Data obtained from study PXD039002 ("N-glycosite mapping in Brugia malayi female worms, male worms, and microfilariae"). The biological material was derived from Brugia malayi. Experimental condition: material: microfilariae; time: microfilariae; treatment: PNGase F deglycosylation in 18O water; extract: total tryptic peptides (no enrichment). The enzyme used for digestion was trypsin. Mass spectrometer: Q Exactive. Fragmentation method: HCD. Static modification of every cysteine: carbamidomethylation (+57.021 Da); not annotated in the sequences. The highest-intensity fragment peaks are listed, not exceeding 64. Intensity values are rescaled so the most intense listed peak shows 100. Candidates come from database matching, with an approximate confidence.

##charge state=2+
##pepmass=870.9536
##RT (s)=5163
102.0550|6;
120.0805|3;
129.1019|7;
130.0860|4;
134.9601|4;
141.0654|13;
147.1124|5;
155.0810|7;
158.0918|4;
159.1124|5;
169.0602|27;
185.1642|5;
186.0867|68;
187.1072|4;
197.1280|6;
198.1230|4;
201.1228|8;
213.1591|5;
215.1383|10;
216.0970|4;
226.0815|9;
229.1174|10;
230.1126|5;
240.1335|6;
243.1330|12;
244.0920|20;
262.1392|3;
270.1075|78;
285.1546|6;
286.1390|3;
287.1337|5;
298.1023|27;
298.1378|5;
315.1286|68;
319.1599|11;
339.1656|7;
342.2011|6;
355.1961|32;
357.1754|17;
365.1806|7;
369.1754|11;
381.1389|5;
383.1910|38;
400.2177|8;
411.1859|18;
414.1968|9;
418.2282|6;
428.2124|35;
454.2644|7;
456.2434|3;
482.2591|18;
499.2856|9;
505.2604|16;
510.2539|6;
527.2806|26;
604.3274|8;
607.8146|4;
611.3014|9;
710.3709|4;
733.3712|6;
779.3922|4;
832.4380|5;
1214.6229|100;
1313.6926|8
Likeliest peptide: ANELVPGDIVEVSVGDK
Reliability: 99%
Lower-ranked matches: none
Modified residues: none
Elemental formula: C75H125N19O28
Monoisotopic mass: 1739.8941 Da
Matched intensity: 87%
Cleavages seen: 12 of 16
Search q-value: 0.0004
Taxon: Brugia malayi
Fragment annotation: immonium E (102.0550), y(1)-H2O (129.1019), y(1)-NH3 (130.0860), y(1) (147.1124), int(PG) (155.0810), a(2) (158.0918), int(VS-CO) (159.1124), b(2)-NH3 (169.0602), int(LV-CO) (185.1642), b(2) (186.0867), int(VS) (187.1072), int(VP) (197.1280), int(DI-CO) (201.1228), int(LV) (213.1591), int(EL-CO) (215.1383), int(NE-CO) (216.0970), int(NE-H2O) (226.0815), int(DI) (229.1174), int(EL) (243.1330), int(NE) (244.0920), y(2) (262.1392), int(PGD) (270.1075), int(GDI) (286.1390), a(3) (287.1337), b(3)-NH3 (298.1023), b(3) (315.1286), y(3) (319.1599), int(NEL-H2O) (339.1656), int(ELV) (342.2011), int(NEL) (357.1754), int(VPGD) (369.1754), int(PGDI) (383.1910), y(4)-H2O (400.2177), b(4)-NH3 (411.1859), y(4) (418.2282), b(4) (428.2124), int(NELV) (456.2434), int(PGDIV) (482.2591), a(5) (499.2856), y(5) (505.2604), b(5)-NH3 (510.2539), b(5) (527.2806), y(6) (604.3274), y(12)++ (607.8146), int(PGDIVE) (611.3014), y(7) (733.3712), y(8) (832.4380), y(12) (1214.6229), y(13) (1313.6926)